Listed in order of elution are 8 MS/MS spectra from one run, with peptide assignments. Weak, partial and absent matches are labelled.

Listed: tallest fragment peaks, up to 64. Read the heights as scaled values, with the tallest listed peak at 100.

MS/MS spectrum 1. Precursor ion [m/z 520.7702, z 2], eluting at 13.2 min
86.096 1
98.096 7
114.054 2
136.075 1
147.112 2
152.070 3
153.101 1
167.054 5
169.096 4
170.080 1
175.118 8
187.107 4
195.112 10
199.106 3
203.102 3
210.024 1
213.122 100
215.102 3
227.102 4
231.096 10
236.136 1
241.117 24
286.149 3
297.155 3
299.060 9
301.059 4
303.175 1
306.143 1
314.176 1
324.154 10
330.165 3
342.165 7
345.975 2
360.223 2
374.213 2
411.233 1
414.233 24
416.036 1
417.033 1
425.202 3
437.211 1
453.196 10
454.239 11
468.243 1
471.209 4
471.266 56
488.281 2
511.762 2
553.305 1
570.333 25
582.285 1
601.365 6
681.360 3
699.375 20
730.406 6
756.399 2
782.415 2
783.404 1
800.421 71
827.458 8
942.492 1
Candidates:
- (+26)-DVTEVPAQR - 0.85
Modifications: an acetaldehyde adduct on the N-terminus
Theoretical neutral mass: 1039.5298 Da
Share of listed intensity explained: 75%
Measured neutral mass: 1039.526 Da
Peaks accounted for:
- y1 +R, 175.118
- y2 +Q, 303.175
- y3 +A, 374.213
- y4 +P, 471.266
- y4^2, 236.136
- y5 +V, 570.333
- y6 +E, 699.375
- y7 +T, 800.421
- b2 +(+26)-DV, 241.117
- b3 +T, 342.165
- b4 +E, 471.209
- y2-NH3, 286.149
- y4-NH3, 454.239
- y5-NH3, 553.305
- y6-H2O, 681.360
- y7-H2O, 782.415
- b3-H2O, 324.154
- b4-H2O, 453.196
- a1, 114.054
- a2, 213.122
- parent-H2O^2, 511.762
- PA internal, 169.096
- TE-CO internal, 203.102
- TE internal, 231.096
- PAQ internal, 297.155
- VTE internal, 330.165

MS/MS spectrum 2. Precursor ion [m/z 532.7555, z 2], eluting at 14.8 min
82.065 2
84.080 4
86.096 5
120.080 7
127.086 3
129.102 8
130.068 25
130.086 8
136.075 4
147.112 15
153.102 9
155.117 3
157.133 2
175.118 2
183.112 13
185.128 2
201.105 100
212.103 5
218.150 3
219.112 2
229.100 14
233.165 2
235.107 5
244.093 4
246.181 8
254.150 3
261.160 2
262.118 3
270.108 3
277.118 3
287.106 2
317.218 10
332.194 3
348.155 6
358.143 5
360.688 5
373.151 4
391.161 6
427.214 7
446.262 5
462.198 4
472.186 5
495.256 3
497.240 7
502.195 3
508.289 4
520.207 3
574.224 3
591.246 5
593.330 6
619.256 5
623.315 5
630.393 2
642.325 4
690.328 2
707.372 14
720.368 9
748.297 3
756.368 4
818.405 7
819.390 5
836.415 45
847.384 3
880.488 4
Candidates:
- (+26)-AMENFEAVK - 0.60
Measured neutral mass: 1063.496 Da
Peaks accounted for:
- y1 +K, 147.112
- y2 +V, 246.181
- y3 +A, 317.218
- y4 +E, 446.262
- y5 +F, 593.330
- y6 +N, 707.372
- y7 +E, 836.415
- b2 +(+26)-AM, 229.100
- b3 +E, 358.143
- b4 +N, 472.186
- b5 +F, 619.256
- b6 +E, 748.297
- y1-H2O, 129.102
- y1-NH3, 130.086
- y7-H2O, 818.405
- y7-NH3, 819.390
- a2, 201.105
- EN internal, 244.093
- NF internal, 262.118
- FE internal, 277.118
- FEA internal, 348.155
- ENF-H2O internal, 373.151
- ENF internal, 391.161
- NFEA internal, 462.198
- ENFE internal, 520.207
- imm(K-NH3), 84.080
- imm(F), 120.080

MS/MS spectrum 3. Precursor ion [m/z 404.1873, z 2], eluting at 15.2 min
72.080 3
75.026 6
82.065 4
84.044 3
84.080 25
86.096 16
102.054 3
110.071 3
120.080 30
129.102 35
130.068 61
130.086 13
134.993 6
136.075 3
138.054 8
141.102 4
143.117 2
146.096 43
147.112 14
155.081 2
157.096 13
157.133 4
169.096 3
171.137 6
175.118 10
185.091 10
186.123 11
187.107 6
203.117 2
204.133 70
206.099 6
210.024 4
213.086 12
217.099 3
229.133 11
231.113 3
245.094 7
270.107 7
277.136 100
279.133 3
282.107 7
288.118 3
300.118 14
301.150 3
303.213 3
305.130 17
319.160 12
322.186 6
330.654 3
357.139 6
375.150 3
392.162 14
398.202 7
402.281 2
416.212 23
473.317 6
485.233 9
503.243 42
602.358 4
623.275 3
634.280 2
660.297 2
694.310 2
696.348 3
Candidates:
- (+26)-FMSPDGK - 0.70
Measured neutral mass: 806.360 Da
Peaks accounted for:
- y1 +K, 147.112
- y2 +G, 204.133
- y3 +D, 319.160
- y4 +P, 416.212
- y5 +S, 503.243
- y6 +M, 634.280
- b2 +(+26)-FM, 305.130
- b3 +S, 392.162
- y1-H2O, 129.102
- y1-NH3, 130.086
- y2-H2O, 186.123
- y2-NH3, 187.107
- y3-H2O, 301.150
- y4-H2O, 398.202
- y5-H2O, 485.233
- a1, 146.096
- a2, 277.136
- SP-CO internal, 157.096
- SP internal, 185.091
- PD internal, 213.086
- PDG internal, 270.107
- SPD-H2O internal, 282.107
- SPD internal, 300.118
- SPDG internal, 357.139
- imm(K-NH3), 84.080
- imm(F), 120.080

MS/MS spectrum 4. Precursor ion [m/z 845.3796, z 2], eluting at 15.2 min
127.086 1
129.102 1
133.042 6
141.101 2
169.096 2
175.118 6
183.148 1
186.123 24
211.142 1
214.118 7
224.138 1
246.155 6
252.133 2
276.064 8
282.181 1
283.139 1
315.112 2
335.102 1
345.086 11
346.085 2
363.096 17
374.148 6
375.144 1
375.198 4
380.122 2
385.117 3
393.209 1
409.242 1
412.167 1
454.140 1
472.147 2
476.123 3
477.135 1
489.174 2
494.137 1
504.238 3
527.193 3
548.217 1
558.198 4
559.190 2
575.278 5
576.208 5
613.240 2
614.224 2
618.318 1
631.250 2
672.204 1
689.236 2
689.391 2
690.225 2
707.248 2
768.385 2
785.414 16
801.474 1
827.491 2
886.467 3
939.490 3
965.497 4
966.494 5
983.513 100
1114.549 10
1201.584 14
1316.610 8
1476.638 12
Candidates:
- NVC(cam)DSMPTPLAEEAR - 0.99
Modifications: carbamidomethylation on C3
Chemical formula: C68H112N20O26S2
Theoretical neutral mass: 1688.7498 Da
Share of listed intensity explained: 86%
Measured neutral mass: 1688.745 Da
Cleavage: one end was not made by the enzyme
Peaks accounted for:
- y1 +R, 175.118
- y2 +A, 246.155
- y3 +E, 375.198
- y4 +E, 504.238
- y5 +A, 575.278
- y7 +PL, 785.414
- y7^2, 393.209
- y8 +T, 886.467
- y9 +P, 983.513
- y10 +M, 1114.549
- y11 +S, 1201.584
- y12 +D, 1316.610
- y13 +C(cam), 1476.638
- b2 +NV, 214.118
- b3 +C(cam), 374.148
- b4 +D, 489.174
- b5 +S, 576.208
- b6 +M, 707.248
- y7-NH3, 768.385
- y9-H2O, 965.497
- y9-NH3, 966.494
- b4-NH3, 472.147
- b5-H2O, 558.198
- b6-H2O, 689.236
- b6-NH3, 690.225
- a2, 186.123
- PL-CO internal, 183.148
- PL internal, 211.142
- C(cam)D internal, 276.064
- PLA internal, 282.181
- C(cam)DS-H2O internal, 345.086
- C(cam)DS internal, 363.096
- PTPL internal, 409.242
- C(cam)DSM internal, 494.137
- imm(C(cam)), 133.042

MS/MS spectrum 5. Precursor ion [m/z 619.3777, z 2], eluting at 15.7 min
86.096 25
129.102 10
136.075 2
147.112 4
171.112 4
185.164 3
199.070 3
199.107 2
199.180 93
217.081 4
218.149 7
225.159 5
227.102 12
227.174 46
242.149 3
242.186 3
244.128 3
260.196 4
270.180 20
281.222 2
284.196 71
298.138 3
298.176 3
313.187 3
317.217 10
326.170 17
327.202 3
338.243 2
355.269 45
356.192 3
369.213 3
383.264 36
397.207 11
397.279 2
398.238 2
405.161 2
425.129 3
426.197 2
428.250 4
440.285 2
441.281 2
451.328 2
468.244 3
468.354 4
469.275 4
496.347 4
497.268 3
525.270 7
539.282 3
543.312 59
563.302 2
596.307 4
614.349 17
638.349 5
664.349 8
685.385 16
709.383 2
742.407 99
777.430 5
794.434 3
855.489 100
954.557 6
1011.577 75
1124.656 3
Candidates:
- IIGVIGAAPEVAK - 0.99
Modifications: none
Chemical formula: C57H100N14O16
Theoretical neutral mass: 1236.7442 Da
Share of listed intensity explained: 88%
Measured neutral mass: 1236.741 Da
Cleavage: one end was not made by the enzyme
Peaks accounted for:
- y1 +K, 147.112
- y2 +A, 218.149
- y3 +V, 317.217
- y5 +PE, 543.312
- y6 +A, 614.349
- y7 +A, 685.385
- y8 +G, 742.407
- y9 +I, 855.489
- y9^2, 428.250
- y10 +V, 954.557
- y11 +G, 1011.577
- y12 +I, 1124.656
- b2 +II, 227.174
- b3 +G, 284.196
- b4 +V, 383.264
- b5 +I, 496.347
- y1-H2O, 129.102
- a2, 199.180
- a4, 355.269
- a5, 468.354
- IG internal, 171.112
- PE-CO internal, 199.107
- PE internal, 227.102
- IGA internal, 242.149
- IGV internal, 270.180
- APE internal, 298.138
- IGAA internal, 313.187
- PEV internal, 326.170
- GVIG internal, 327.202
- APEV internal, 397.207
- imm(L/I), 86.096

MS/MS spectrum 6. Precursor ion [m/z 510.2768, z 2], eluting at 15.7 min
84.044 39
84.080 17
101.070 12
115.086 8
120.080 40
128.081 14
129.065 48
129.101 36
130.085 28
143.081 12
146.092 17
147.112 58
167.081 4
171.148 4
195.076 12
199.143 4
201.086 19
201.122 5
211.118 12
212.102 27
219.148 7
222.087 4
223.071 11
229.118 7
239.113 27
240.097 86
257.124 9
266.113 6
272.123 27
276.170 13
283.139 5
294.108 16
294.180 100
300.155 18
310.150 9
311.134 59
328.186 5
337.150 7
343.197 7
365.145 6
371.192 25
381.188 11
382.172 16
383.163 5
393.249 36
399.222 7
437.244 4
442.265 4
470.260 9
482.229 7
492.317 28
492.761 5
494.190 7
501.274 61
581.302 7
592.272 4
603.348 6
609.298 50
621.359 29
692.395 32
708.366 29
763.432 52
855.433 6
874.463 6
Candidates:
- QQAAEVVFK - 0.99
Modifications: none
Chemical formula: C46H74N12O14
Theoretical neutral mass: 1018.5447 Da
Share of listed intensity explained: 81%
Measured neutral mass: 1018.539 Da
Cleavage: one end was not made by the enzyme
Peaks accounted for:
- y1 +K, 147.112
- y2 +F, 294.180
- y3 +V, 393.249
- y4 +V, 492.317
- y5 +E, 621.359
- y6 +A, 692.395
- y7 +A, 763.432
- b2 +QQ, 257.124
- y1-H2O, 129.101
- y1-NH3, 130.085
- y2-H2O, 276.170
- y5-H2O, 603.348
- y8-NH3, 874.463
- y8-H2O^2, 437.244
- b2-H2O, 239.113
- b2-NH3, 240.097
- b3-H2O, 310.150
- b3-NH3, 311.134
- b4-H2O, 381.188
- b4-NH3, 382.172
- b6-H2O, 609.298
- b7-H2O, 708.366
- b8-H2O, 855.433
- a1, 101.070
- parent-H2O^2, 501.274
- AA-CO internal, 115.086
- AA internal, 143.081
- VV-CO internal, 171.148
- VV internal, 199.143
- AE internal, 201.086
- EV-CO internal, 201.122
- EV internal, 229.118
- AAE internal, 272.123
- AEV internal, 300.155
- EVV internal, 328.186
- AAEV internal, 371.192
- AEVV internal, 399.222
- imm(E-H2O), 84.044
- imm(K-NH3), 84.080
- imm(F), 120.080

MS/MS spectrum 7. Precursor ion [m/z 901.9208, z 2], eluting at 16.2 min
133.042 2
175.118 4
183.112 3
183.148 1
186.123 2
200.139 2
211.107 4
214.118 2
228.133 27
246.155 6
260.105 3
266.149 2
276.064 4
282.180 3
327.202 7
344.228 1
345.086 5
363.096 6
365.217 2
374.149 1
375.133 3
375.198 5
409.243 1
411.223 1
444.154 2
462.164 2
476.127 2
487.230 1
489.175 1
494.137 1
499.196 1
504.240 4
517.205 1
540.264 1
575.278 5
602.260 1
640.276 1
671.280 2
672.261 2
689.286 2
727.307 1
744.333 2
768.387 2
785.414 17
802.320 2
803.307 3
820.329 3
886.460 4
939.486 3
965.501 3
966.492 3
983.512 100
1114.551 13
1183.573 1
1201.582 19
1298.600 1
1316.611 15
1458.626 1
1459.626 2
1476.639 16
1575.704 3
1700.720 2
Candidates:
- LNVC(cam)DSMPTPLAEEAR - 0.50
- INVC(cam)DSMPTPLAEEAR - 0.50
Measured neutral mass: 1801.827 Da
Peaks accounted for (first sequence):
- y1 +R, 175.118
- y2 +A, 246.155
- y3 +E, 375.198
- y4 +E, 504.240
- y5 +A, 575.278
- y7 +PL, 785.414
- y8 +T, 886.460
- y9 +P, 983.512
- y10 +M, 1114.551
- y11 +S, 1201.582
- y12 +D, 1316.611
- y13 +C(cam), 1476.639
- y14 +V, 1575.704
- b2 +LN, 228.133
- b3 +V, 327.202
- b4 +C(cam), 487.230
- b5 +D, 602.260
- b6 +S, 689.286
- b7 +M, 820.329
- y7-NH3, 768.387
- y9-H2O, 965.501
- y9-NH3, 966.492
- y11-H2O, 1183.573
- y12-H2O, 1298.600
- y13-H2O, 1458.626
- y13-NH3, 1459.626
- b2-NH3, 211.107
- b6-H2O, 671.280
- b6-NH3, 672.261
- b7-H2O, 802.320
- b7-NH3, 803.307
- a2, 200.139
- NV-CO internal, 186.123
- NV internal, 214.118
- VC(cam) internal, 260.105
- C(cam)D internal, 276.064
- PLA internal, 282.180
- C(cam)DS-H2O internal, 345.086
- C(cam)DS internal, 363.096
- NVC(cam) internal, 374.149
- VC(cam)D internal, 375.133
- PTPL internal, 409.243
- PLAE internal, 411.223
- VC(cam)DS internal, 462.164
- NVC(cam)D internal, 489.175
- C(cam)DSM internal, 494.137
- PLAEE internal, 540.264
- imm(C(cam)), 133.042

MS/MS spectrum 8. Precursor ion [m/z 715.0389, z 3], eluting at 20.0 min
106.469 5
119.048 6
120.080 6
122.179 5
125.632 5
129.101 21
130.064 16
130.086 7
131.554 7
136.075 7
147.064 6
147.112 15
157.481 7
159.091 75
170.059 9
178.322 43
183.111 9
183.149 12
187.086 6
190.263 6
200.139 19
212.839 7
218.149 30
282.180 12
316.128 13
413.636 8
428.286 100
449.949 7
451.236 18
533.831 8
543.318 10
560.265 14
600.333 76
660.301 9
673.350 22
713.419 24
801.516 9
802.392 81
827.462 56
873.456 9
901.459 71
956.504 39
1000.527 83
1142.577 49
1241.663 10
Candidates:
- KAESSGLEVVWENIGDPIAK as its M+1 isotope - 0.99
Modifications: none
Chemical formula: C95H152N24O32
Theoretical neutral mass: 2141.1004 Da
Share of listed intensity explained: 79%
Measured neutral mass: 2142.095 Da (M+1 peak)
Peaks accounted for:
- y1 +K, 147.112
- y2 +A, 218.149
- y4 +PI, 428.286
- y6 +GD, 600.333
- y7 +I, 713.419
- y8 +N, 827.462
- y9 +E, 956.504
- y10 +W, 1142.577
- b2 +KA, 200.139
- b6, 560.265
- b7 +L, 673.350
- b8 +E, 802.392
- b9 +V, 901.459
- b9^2, 451.236
- b10 +V, 1000.527
- y1-H2O, 129.101
- y1-NH3, 130.086
- b2-NH3, 183.111
- PIA internal, 282.180
- WE internal, 316.128
- imm(W), 159.091

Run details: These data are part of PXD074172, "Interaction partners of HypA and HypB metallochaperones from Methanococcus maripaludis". Organism: Methanococcus maripaludis. The sample: material: Strep-Tactin affinity-purified protein complexes. Proteins were cut into peptides with trypsin. Instrument of acquisition: Orbitrap Fusion Lumos.